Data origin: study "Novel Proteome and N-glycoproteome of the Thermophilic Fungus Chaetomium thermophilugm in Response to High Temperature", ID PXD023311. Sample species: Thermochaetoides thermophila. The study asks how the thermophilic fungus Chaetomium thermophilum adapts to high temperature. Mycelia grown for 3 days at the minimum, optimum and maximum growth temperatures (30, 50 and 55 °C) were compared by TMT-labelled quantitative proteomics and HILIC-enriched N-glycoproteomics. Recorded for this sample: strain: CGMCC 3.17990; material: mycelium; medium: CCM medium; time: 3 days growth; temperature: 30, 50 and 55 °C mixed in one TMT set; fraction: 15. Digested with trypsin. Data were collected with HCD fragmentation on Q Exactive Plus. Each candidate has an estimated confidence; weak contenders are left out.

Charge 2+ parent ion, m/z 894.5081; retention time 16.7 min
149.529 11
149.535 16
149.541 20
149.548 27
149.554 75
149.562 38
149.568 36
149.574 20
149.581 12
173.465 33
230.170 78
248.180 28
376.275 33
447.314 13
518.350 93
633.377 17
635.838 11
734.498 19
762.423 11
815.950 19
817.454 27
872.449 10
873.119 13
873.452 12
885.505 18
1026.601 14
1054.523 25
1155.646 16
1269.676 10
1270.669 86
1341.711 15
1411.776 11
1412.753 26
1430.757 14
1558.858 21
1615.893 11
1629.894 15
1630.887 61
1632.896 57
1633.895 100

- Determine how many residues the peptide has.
  9 residues long.

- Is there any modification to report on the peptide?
  Yes, it is modified: a TMT 6/10/11-plex tag on the N-terminus, a TMT 6/10/11-plex tag on K2 and a TMT 6/10/11-plex tag on K9.

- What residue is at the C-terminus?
  Lysine, i.e. K.

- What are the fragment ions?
  376.275	y1 +K(+229.16)
447.314	y2 +A
518.350	y3 +A
633.377	y4 +D
762.423	y5 +E
1054.523	y7 +YE
1411.776	y8 +K(+229.16)
734.498	b2 +(+229.16)-FK(+229.16)
1026.601	b4 +YE
1155.646	b5 +E
1270.669	b6 +D
635.838	b6++
1341.711	b7 +A
1412.753	b8 +A
873.452	y6-H2O
885.505	precursor-H2O++
230.170	tag ion

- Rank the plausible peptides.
  (+229.16)-FK(+229.16)YEEDAAK(+229.16)
How sure: 99%

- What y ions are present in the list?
  y1, y2, y3, y4, y5, y7 and y8.

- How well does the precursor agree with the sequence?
  From the calculated m/z, 894.5110, an error of -3.2 ppm follows.